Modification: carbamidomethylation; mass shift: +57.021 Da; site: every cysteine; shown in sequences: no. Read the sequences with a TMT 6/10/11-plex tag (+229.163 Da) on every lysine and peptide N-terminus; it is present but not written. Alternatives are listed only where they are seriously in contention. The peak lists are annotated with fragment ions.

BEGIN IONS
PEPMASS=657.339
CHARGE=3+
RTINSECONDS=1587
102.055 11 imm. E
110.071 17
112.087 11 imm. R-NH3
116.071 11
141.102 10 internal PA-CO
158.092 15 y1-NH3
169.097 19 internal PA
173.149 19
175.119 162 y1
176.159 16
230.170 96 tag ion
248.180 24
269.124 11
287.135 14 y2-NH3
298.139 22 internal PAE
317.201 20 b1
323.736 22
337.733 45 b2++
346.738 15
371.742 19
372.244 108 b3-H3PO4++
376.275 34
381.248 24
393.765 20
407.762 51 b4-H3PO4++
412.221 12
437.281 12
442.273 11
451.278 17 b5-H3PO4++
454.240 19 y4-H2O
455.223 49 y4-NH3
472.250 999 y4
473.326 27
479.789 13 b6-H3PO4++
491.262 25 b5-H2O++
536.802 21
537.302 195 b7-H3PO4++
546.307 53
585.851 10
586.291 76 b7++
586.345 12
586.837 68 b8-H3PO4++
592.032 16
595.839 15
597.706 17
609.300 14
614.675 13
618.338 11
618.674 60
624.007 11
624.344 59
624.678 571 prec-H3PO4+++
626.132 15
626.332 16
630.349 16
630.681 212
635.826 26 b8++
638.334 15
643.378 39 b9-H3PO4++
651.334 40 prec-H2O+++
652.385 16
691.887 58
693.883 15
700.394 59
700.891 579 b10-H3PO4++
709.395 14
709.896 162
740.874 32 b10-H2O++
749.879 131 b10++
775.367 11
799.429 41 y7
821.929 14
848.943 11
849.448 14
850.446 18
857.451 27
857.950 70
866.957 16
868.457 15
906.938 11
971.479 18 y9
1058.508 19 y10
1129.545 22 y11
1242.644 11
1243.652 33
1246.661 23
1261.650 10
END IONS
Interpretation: SKS(+79.97)ASGDVLDPAER
Assignment confidence: 0.98
Next best: none found
Mods: phosphorylation on S3
Molecular formula: C74[13C]8H139N20[15N]2O31P
Theoretical neutral mass: 1968.9923 Da
Share of listed intensity explained: 71%
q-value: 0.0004
Stretches of unproven order: G6-D7, L9-D10, P11-E13

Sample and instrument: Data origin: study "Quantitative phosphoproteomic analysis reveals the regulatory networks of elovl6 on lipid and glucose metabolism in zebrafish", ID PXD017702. The origin of the sample is Danio rerio. The sample: material: liver; extract: IMAC phosphopeptide enrichment; tmt mix: wild type and elovl6 knockout livers. Enzyme: trypsin. The instrument was Q Exactive Plus, and the fragmentation method was HCD.